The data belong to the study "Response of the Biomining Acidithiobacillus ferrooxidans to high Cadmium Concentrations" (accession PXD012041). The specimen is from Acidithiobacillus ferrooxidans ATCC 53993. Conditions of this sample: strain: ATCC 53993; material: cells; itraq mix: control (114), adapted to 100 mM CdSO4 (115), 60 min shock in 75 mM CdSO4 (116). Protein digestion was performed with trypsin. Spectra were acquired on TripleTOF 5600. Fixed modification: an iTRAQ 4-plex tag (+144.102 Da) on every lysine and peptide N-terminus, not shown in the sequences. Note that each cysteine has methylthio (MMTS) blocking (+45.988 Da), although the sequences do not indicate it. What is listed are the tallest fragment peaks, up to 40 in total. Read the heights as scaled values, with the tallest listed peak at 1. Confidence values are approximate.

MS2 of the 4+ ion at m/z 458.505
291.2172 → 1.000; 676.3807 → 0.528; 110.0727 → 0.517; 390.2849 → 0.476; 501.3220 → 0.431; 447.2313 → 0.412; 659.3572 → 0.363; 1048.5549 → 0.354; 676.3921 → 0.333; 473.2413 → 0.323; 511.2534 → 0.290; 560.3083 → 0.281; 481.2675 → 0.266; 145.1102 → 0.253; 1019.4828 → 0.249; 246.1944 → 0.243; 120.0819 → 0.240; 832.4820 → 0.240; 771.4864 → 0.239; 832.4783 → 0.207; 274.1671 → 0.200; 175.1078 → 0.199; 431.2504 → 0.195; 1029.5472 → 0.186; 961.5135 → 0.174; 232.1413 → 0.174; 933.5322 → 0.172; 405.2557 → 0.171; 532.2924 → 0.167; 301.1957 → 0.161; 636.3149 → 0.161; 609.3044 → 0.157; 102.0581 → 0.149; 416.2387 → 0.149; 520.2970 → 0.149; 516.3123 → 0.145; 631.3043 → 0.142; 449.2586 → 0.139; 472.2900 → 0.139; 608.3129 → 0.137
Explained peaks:
immonium H: 110.07
immonium F: 120.08
intact tag: 145.11
y1: 291.22
y2: 390.28
b2-NH3: 431.25
b7^2: 481.27
y3-NH3: 501.32
b4-NH3: 659.36
b4: 676.39
b6: 832.48
a7: 933.53
b7: 961.51
b8: 1048.55
Putative peptide: FRLDVGESHGAQVK
Chance of being right: 0.90
Mods: only the fixed ones
Theoretical neutral mass: 1829.9992 Da
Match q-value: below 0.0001
Protein: ATP-dependent RNA helicase DeaD (deaD, A0A2W1K6B6)
Stretches of unproven order: F1-D4, V5-G6, H9-Q12